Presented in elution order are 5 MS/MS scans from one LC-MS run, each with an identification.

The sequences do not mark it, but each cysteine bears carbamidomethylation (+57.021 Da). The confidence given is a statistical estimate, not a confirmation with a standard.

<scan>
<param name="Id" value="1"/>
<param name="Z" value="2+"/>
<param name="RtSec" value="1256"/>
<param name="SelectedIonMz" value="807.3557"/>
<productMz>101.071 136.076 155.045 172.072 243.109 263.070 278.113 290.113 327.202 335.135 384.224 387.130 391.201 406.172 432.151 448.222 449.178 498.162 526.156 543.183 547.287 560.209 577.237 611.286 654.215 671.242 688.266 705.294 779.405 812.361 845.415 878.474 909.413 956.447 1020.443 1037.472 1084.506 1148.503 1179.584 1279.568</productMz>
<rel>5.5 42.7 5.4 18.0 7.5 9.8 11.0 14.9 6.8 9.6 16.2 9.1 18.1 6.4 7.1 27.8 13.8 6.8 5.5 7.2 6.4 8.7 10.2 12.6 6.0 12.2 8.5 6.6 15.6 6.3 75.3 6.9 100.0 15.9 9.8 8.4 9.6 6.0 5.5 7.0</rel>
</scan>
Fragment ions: 391.201 y3 +PM(ox)K; 448.222 y4 +G; 611.286 y5 +Y; 812.361 y7 +SN; 909.413 y8 +P; 1037.472 y9 +Q; 1279.568 y11 +NQ; 172.072 b2 +GN; 335.135 b3 +Y; 449.178 b4 +N; 577.237 b5 +Q; 705.294 b6 +Q; 327.202 y3-64; 384.224 y4-64; 547.287 y5-64; 845.415 y8-64; 1020.443 y9-17; 1148.503 y10-17; 155.045 b2-17; 432.151 b4-17; 560.209 b5-17; 688.266 b6-17; 243.109 internal NQ; 278.113 internal NY; 406.172 internal YNQ; 101.071 Q immonium; 136.076 Y immonium
Possible sequences:
- GNYNQQPSNYGPM(ox)K - very high, 99%
Intensity explained: 79%
Bonds covered: 9 of 13
Organism: Homo sapiens

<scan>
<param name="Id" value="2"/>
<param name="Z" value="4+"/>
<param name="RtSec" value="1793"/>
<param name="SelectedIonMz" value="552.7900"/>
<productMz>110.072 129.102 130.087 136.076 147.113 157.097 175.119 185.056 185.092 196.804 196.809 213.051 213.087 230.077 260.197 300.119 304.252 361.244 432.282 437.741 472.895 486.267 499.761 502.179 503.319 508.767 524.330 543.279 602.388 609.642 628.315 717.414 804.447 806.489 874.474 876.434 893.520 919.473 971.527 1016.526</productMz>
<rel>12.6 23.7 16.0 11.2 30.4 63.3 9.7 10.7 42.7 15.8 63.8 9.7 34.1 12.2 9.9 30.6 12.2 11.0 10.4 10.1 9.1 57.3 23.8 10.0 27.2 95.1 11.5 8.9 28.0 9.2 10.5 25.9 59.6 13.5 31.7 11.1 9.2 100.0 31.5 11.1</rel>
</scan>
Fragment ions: 147.113 y1 +K; 260.197 y2 +L; 361.244 y3 +T; 432.282 y4 +A; 503.319 y5 +A; 602.388 y6 +V; 717.414 y7 +D; 804.447 y8 +S; 919.473 y9 +D; 1016.526 y10 +P; 508.767 y10(2+); 129.102 y1-18; 130.087 y1-17; 499.761 y10-18(2+); 543.279 y11-18(2+); 157.097 internal SP-28; 185.092 internal SP; 213.087 internal PD; 300.119 internal SPD; 136.076 Y immonium
Possible sequences:
- DRLYDWKKSPDSDVAATLK - very high, 99%
Intensity explained: 65%
Bonds covered: 10 of 18
Organism: Homo sapiens

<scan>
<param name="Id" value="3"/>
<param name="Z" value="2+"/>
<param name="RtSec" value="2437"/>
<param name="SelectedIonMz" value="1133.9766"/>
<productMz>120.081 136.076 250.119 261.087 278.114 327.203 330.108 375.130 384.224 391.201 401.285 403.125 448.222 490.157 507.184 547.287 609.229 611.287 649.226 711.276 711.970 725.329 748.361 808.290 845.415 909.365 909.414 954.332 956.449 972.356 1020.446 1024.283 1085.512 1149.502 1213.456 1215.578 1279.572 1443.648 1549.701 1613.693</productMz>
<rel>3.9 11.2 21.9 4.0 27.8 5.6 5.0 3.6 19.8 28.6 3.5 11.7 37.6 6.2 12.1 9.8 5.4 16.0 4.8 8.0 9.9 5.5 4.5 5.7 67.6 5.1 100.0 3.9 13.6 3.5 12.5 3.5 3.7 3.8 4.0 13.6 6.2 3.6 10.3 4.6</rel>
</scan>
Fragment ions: 391.201 y3 +PM(ox)K; 448.222 y4 +G; 611.287 y5 +Y; 725.329 y6 +N; 909.414 y8 +PS; 1279.572 y11 +NQQ; 1613.693 y14 +GNY; 278.114 b2 +NY; 507.184 b4 +ND; 711.276 b6 +FG; 327.203 y3-64; 384.224 y4-64; 547.287 y5-64; 748.361 y7-64; 845.415 y8-64; 1020.446 y9-17; 1215.578 y11-64; 1549.701 y14-64; 261.087 b2-17; 375.130 b3-17; 490.157 b4-17; 808.290 b7-17; 1213.456 b10-17; 250.119 a2; 120.081 F immonium; 136.076 Y immonium
Possible sequences:
- NYNDFGNYNQQPSNYGPM(ox)K - very high, 99%
Intensity explained: 85%
Bonds covered: 10 of 18
Organism: Homo sapiens

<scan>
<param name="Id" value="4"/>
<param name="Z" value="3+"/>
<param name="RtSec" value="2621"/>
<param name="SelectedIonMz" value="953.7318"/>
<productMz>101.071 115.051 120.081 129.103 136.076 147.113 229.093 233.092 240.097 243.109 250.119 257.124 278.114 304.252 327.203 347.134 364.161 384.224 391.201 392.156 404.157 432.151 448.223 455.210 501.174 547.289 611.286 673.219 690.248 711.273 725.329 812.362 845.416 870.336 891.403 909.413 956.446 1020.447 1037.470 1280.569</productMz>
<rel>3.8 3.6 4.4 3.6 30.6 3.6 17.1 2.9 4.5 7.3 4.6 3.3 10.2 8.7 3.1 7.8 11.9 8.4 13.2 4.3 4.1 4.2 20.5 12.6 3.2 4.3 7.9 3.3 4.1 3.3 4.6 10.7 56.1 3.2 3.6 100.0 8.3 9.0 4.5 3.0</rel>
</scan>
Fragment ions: 147.113 y1 +K; 391.201 y3 +PM(ox); 448.223 y4 +G; 611.286 y5 +Y; 725.329 y6 +N; 812.362 y7 +S; 909.413 y8 +P; 455.210 y8(2+); 1037.470 y9 +Q; 115.051 b2 +GG; 229.093 b3 +N; 392.156 b4 +Y; 870.336 b9; 129.103 y1-18; 327.203 y3-64; 384.224 y4-64; 547.289 y5-64; 845.416 y8-64; 891.403 y8-18; 1020.447 y9-17; 432.151 b5-17; 690.248 b8-17; 364.161 a4; 243.109 internal NQ; 250.119 internal NY-28; 257.124 internal QQ; 278.114 internal NY; 101.071 Q immonium; 120.081 F immonium; 136.076 Y immonium
Possible sequences:
- GGNYGSGNYNDFGNYNQQPSNYGPM(ox)K - high, 90%
Intensity explained: 89%
Bonds covered: 12 of 25
Organism: Homo sapiens

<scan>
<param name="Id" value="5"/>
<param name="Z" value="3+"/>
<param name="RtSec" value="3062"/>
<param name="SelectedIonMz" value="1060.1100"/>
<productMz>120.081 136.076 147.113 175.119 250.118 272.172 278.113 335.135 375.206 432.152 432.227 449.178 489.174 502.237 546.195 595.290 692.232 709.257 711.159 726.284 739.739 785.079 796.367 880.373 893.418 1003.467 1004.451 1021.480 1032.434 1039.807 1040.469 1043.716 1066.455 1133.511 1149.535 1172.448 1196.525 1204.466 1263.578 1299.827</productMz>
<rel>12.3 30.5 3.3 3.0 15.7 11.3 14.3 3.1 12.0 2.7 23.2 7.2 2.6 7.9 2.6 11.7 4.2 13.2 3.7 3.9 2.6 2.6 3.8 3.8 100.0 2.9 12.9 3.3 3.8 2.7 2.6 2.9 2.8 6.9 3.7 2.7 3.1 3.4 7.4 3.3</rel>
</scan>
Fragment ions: 147.113 y1 +K; 375.206 y3 +PM; 432.227 y4 +G; 595.290 y5 +Y; 796.367 y7 +SN; 893.418 y8 +P; 1021.480 y9 +Q; 1149.535 y10 +Q; 1263.578 y11 +N; 278.113 b2 +NY; 335.135 b3 +G; 449.178 b5 +GG; 726.284 b7 +NY; 1204.466 b12; 1003.467 y9-18; 1004.451 y9-17; 502.237 y9-18(2+); 432.152 b5-17; 546.195 b6-17; 709.257 b7-17; 250.118 a2; 120.081 F immonium; 136.076 Y immonium
Possible sequences:
- NYGGGNYGSGNYNDFGNYNQQPSNYGPMK via the M+1 peak - high, 85%
Intensity explained: 82%
Bonds covered: 14 of 28
Organism: Homo sapiens

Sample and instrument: This one is from Homo sapiens. The sample: strain: HEK293; material: cells; fraction: 09. Spectra were acquired by HCD fragmentation.